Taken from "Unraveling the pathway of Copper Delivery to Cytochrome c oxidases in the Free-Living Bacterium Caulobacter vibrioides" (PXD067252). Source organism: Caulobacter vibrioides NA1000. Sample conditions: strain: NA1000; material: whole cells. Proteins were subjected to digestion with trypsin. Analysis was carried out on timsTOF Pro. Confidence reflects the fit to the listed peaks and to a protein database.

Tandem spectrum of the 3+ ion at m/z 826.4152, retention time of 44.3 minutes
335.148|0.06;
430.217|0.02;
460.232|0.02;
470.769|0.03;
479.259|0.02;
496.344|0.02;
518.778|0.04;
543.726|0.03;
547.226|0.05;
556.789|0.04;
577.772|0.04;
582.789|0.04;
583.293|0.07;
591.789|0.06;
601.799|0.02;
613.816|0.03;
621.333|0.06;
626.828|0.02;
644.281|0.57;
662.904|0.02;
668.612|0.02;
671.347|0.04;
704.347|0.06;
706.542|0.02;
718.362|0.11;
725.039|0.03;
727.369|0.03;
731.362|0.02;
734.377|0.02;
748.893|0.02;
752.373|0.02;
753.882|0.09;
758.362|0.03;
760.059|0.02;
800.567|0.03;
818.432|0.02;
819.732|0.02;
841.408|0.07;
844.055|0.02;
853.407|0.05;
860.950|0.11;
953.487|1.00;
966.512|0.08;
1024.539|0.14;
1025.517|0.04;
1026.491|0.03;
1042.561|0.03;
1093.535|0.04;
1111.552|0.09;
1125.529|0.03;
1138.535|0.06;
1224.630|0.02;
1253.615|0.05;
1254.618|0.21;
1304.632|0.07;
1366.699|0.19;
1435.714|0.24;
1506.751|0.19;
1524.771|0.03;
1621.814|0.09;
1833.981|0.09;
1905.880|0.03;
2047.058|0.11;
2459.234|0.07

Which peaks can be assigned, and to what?
y(2) +C[Carbamidomethyl]R: 335.148
y(4) +PD: 547.226
y(5) +P: 644.281
y(8) +PVL: 953.487
y(9) +A: 1024.539
y(10) +S: 1111.552
y(11) +L: 1224.630
b(7): 853.407
b(8) +L: 966.512
b(10)^2+ +SE: 591.789
b(11) +A: 1253.615
b(12) +L: 1366.699
b(13)^2+ +S: 727.369
b(14) +A: 1524.771
b(15) +P: 1621.814
b(16)^2+ +V: 860.950
b(17) +L: 1833.981
y(10)-18: 1093.535
y(13)-17^2+: 704.347
b(10)-18^2+: 582.789
b(13)-18: 1435.714
b(13)-18^2+: 718.362
b(14)-18: 1506.751
b(14)-18^2+: 753.882

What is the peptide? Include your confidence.
DRYVGYVLSEALSAPVLPPDC[Carbamidomethyl]R
Conf.: 90%
Other contenders: none

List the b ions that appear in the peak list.
b7, b8, b10, b11, b12, b13, b14, b15, b16 and b17.

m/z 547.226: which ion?
The peak at m/z 547.226 is y(4): the last 4 residues (PDCR), charge 1+.

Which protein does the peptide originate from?
NlpC/P60 family protein (CCNA_03031, A0A0H3CC60), residues 81 to 102.